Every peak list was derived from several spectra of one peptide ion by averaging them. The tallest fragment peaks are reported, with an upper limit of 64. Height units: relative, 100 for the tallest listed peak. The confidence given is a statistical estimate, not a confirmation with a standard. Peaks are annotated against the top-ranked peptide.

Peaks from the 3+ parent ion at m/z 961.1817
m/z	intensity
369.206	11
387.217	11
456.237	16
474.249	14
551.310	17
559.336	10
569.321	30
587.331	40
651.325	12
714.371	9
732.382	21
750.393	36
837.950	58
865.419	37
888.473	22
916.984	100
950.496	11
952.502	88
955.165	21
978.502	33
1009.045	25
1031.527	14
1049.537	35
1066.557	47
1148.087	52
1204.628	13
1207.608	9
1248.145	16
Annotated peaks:
837.950,y(17)^2+
888.473,y(18)^2+
916.984,y(19)^2+
952.502,y(20)^2+
1009.045,y(21)^2+
1066.557,y(22)^2+
1148.087,y(23)^2+
1204.628,y(24)^2+
1248.145,y(25)^2+
387.217,b(4)
474.249,b(5)
587.331,b(6)
750.393,b(7)
865.419,b(8)
978.502,b(9)
1049.537,b(10)
1207.608,b(12)
369.206,b(4)-H2O
456.237,b(5)-H2O
569.321,b(6)-H2O
732.382,b(7)-H2O
1031.527,b(10)-H2O
559.336,a(6)
950.496,a(9)
955.165,precursor-H2O^3+
Top candidate: VSSLSLYDIAGTPGVAADVSHINSPALVK
Reliability: 90%
Formula: C128H209N33O42
Explained intensity: 95%
Bond coverage: 9 of 28

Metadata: The sample analysed here came from Zea mays. Fragmentation type: CID.